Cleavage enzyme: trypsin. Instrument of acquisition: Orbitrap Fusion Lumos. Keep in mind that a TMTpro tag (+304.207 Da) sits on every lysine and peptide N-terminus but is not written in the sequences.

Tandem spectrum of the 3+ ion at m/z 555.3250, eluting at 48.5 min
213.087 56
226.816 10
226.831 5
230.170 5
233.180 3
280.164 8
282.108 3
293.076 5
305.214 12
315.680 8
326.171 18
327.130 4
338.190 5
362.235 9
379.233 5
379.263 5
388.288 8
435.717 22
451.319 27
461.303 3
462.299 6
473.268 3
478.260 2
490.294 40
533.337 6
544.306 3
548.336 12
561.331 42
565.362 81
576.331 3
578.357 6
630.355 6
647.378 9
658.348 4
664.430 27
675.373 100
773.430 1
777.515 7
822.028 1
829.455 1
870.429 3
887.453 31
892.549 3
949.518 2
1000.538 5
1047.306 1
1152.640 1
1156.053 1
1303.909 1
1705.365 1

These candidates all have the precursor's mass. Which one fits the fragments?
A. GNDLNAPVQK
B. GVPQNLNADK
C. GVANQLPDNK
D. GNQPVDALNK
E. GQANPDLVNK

GQANPDLVNK (E). The number of matched b and y ions is 2 for A, 3 for B, 4 for C, 3 for D and 11 for E.

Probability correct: 99%
Matched peaks: [(213.09, "internal PD"), (305.21, "cleaved tag"), (326.17, "internal PDL"), (327.13, "internal NPD"), (362.24, "b1"), (451.32, "y1"), (462.30, "a2"), (473.27, "b2-17"), (490.29, "b2"), (533.34, "a3"), (544.31, "b3-17"), (548.34, "y2-17"), (561.33, "b3"), (565.36, "y2"), (647.38, "a4"), (658.35, "b4-17"), (664.43, "y3"), (675.37, "b4"), (777.52, "y4"), (870.43, "b6-17"), (887.45, "b6"), (892.55, "y5"), (1000.54, "b7")]